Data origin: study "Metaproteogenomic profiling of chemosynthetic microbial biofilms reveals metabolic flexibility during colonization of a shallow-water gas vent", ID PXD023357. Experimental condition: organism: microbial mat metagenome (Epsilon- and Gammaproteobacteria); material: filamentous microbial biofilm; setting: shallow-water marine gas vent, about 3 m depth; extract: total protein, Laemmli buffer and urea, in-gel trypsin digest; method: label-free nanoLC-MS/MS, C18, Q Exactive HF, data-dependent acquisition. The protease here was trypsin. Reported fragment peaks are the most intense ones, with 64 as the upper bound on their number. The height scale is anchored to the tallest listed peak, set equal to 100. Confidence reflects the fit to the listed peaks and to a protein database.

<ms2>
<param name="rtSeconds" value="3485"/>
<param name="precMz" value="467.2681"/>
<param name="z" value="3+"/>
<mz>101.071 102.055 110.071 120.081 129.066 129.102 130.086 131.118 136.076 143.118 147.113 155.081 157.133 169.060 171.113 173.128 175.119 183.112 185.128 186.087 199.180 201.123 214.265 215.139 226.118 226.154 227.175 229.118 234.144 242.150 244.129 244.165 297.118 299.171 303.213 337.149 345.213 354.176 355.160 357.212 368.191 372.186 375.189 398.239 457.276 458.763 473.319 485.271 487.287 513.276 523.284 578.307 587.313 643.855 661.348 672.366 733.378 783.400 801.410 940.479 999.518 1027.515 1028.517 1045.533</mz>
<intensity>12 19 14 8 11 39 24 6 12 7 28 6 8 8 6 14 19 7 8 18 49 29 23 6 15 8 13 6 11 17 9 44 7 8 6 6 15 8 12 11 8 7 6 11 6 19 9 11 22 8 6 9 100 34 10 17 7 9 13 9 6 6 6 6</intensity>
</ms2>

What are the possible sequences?
LLGAEVRPVSSGSK
Match probability: 0.99

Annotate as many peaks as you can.
ion	m/z
y1+	147.11
y2+	234.14
y7+	661.35
y9++	458.76
y10++	523.28
y12++	587.31
y13++	643.86
b2+	227.18
y1-H2O+	129.10
y1-NH3+	130.09
y12-H2O++	578.31
a2+	199.18
LGA internal	242.15
imm. E	102.06